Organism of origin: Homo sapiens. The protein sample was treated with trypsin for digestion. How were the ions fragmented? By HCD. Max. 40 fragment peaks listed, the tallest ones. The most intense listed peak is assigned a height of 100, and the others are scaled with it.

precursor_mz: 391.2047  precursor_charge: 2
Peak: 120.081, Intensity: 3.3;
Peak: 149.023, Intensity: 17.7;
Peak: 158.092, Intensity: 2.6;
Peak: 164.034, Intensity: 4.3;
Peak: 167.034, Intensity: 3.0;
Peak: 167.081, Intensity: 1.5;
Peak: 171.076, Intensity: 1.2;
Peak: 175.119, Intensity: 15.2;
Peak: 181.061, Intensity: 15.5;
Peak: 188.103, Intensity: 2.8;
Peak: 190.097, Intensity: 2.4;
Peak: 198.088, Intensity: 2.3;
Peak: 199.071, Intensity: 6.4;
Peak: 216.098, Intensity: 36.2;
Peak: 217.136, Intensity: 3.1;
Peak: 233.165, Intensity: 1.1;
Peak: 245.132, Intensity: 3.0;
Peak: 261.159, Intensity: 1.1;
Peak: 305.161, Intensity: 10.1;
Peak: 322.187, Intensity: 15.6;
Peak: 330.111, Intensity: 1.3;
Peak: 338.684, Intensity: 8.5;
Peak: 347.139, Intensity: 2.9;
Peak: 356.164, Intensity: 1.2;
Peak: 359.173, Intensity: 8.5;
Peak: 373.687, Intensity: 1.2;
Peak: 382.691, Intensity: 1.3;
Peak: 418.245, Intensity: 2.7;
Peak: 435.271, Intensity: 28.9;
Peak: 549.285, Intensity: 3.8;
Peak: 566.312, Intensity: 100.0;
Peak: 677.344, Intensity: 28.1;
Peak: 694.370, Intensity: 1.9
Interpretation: SQMLFR, 0.99
Modifications: none; Formula: C34H56N10O9S; Precursor error: -0.5 ppm; Backbone bonds with an ion: 5 of 5; Taxon: Homo sapiens; Order not shown by the fragments: none
Ions assigned:
imm. F: 120.081
y1-NH3: 158.092
y1: 175.119
a2: 188.103
b2-H2O: 198.088
b2-NH3: 199.071
b2: 216.098
int. ML-CO: 217.136
int. LF-CO: 233.165
int. ML: 245.132
int. LF: 261.159
y2-NH3: 305.161
y2: 322.187
b3-NH3: 330.111
b3: 347.139
p-NH3²⁺: 382.691
y3-NH3: 418.245
y3: 435.271
y4-NH3: 549.285
y4: 566.312
y5-NH3: 677.344
y5: 694.370